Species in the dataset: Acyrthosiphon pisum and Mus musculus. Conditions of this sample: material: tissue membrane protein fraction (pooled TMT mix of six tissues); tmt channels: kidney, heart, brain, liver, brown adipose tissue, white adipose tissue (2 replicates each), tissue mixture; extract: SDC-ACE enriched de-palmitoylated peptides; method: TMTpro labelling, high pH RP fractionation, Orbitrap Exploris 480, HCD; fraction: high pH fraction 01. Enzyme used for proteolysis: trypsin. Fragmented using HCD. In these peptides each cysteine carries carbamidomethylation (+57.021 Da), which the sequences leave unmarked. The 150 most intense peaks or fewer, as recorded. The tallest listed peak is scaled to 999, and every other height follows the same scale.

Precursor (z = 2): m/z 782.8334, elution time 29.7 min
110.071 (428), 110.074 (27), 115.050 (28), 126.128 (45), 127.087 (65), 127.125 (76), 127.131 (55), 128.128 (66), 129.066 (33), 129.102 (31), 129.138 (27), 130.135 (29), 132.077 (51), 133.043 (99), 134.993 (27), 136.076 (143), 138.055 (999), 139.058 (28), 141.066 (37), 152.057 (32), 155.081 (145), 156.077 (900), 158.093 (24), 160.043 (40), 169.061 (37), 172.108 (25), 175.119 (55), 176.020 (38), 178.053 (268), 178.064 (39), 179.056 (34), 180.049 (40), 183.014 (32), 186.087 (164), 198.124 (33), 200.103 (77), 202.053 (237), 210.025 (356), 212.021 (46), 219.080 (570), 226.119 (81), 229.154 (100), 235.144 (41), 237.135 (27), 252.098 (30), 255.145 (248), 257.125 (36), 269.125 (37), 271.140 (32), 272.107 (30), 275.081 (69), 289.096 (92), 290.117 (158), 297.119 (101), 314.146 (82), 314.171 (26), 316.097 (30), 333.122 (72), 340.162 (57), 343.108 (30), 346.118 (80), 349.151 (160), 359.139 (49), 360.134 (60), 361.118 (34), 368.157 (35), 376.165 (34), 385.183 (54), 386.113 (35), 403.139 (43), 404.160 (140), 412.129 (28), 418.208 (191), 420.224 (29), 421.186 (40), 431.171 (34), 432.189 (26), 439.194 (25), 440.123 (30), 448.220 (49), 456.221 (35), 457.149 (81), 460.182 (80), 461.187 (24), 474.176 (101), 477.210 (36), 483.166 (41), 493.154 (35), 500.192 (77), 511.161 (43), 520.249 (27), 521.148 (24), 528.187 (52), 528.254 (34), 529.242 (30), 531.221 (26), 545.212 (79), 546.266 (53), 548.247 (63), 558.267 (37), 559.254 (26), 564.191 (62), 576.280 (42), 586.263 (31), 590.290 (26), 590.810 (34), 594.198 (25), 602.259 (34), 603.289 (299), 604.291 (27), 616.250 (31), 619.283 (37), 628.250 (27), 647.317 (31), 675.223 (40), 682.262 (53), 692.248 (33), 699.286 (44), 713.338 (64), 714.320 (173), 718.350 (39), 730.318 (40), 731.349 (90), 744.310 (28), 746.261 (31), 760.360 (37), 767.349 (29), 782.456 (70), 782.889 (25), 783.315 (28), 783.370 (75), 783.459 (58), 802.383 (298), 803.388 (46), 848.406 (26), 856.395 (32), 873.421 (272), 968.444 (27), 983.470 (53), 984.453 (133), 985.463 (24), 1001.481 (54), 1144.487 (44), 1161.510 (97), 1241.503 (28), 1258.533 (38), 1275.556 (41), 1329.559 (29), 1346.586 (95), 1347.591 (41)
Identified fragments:
156.077 → y1
255.145 → y2
418.208 → y3
546.266 → y4
603.289 → y5
731.349 → y6
802.383 → y7
873.421 → y8
1001.481 → y9
1161.510 → y10
1275.556 → y11
1346.586 → y12
219.080 → b2
290.117 → b3
404.160 → b4
564.191 → b5
692.248 → b6
237.135 → y2-H2O
528.254 → y4-H2O
529.242 → y4-NH3
586.263 → y5-NH3
714.320 → y6-NH3
856.395 → y8-NH3
984.453 → y9-NH3
1144.487 → y10-NH3
1258.533 → y11-NH3
1329.559 → y12-NH3
155.081 → b2-CH4SO
226.119 → b3-CH4SO
272.107 → b3-H2O
340.162 → b4-CH4SO
500.192 → b5-CH4SO
628.250 → b6-CH4SO
675.223 → b6-NH3
699.286 → b7-CH4SO
746.261 → b7-NH3
376.165 → a4
158.093 → internal AN-CO
172.108 → internal QA-CO
186.087 → internal AN
200.103 → internal QA
257.125 → internal AQG
271.140 → internal QAA
275.081 → internal NC
289.096 → internal CQ
314.146 → internal QGQ
333.122 → internal M(ox)AN
346.118 → internal ANC
349.151 → internal GQY
360.134 → internal CQA
385.183 → internal AQGQ
403.139 → internal NCQ
431.171 → internal CQAA
448.220 → internal GQYV
474.176 → internal ANCQ
477.210 → internal QGQY
493.154 → internal M(ox)ANC
110.071 → immonium H
133.043 → immonium C(cam)
136.076 → immonium Y
604.291 → y5 iso1
803.388 → y7 iso1
985.463 → y9-NH3 iso1
1347.591 → y12 iso1
Assignment: AM(ox)ANCQAAQGQYVH
Estimated confidence: 99%
Not ruled out: none in contention
Molecular formula: C63H97N21O22S2
Theoretical neutral mass: 1563.6558 Da
Error: -2.3 ppm
Share of listed intensity explained: 57%
Backbone bonds with an ion: 12 of 13
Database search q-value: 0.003
Species: Mus musculus